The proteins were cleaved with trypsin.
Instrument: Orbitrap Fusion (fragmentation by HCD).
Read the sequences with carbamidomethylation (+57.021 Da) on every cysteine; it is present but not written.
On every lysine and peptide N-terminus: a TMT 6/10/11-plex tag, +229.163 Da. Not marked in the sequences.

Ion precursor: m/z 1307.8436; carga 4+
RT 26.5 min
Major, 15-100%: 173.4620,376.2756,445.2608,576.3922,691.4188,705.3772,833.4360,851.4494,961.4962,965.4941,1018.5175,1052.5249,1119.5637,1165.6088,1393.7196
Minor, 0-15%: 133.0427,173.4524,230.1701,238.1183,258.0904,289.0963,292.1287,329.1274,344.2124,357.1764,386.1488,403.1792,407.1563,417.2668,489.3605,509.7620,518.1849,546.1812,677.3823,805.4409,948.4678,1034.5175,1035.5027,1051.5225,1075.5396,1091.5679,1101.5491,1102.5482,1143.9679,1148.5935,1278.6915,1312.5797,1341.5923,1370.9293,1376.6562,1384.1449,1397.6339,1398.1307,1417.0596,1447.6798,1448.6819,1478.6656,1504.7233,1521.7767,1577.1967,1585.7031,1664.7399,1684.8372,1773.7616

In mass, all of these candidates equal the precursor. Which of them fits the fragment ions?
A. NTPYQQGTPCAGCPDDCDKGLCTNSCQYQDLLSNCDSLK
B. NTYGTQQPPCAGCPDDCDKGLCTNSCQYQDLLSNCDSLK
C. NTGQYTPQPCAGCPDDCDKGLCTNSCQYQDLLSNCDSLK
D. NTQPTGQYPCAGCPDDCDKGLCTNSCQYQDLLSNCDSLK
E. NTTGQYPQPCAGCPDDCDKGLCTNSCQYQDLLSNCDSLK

The peptide is NTPYQQGTPCAGCPDDCDKGLCTNSCQYQDLLSNCDSLK (A). Ion matches (b and y): 24 for A, 21 for B, 21 for C, 21 for D and 21 for E.

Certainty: 0.99
Fragment annotation: immonium C(cam) at 133.0427, cleaved tag at 230.1701, internal-PC at 258.0904, internal-CQ at 289.0963, internal-YQ at 292.1287, internal-PCA at 329.1274, b1+ at 344.2124, internal-QDL at 357.1764, y1+ at 376.2756, internal-PCAG at 386.1488, internal-YQD at 407.1563, a2+ at 417.2668, b2+ at 445.2608, y2+ at 489.3605, internal-PCAGC at 546.1812, y3+ at 576.3922, a4+ at 677.3823, y4+ at 691.4188, b4+ at 705.3772, a5+ at 805.4409, b5+ at 833.4360, y5+ at 851.4494, y6-NH3+ at 948.4678, b6+ at 961.4962, y6+ at 965.4941, b7+ at 1018.5175, y7-H2O+ at 1034.5175, y7-NH3+ at 1035.5027, y7+ at 1052.5249, a8+ at 1091.5679, b8-H2O+ at 1101.5491, b8+ at 1119.5637, y8+ at 1165.6088, y9+ at 1278.6915, b19++ at 1312.5797, b10+ at 1376.6562, y10+ at 1393.7196, b21++ at 1397.6339, b21++ isotope at 1398.1307, b11+ at 1447.6798, b11+ isotope at 1448.6819, y11+ at 1521.7767, b13+ at 1664.7399, y12+ at 1684.8372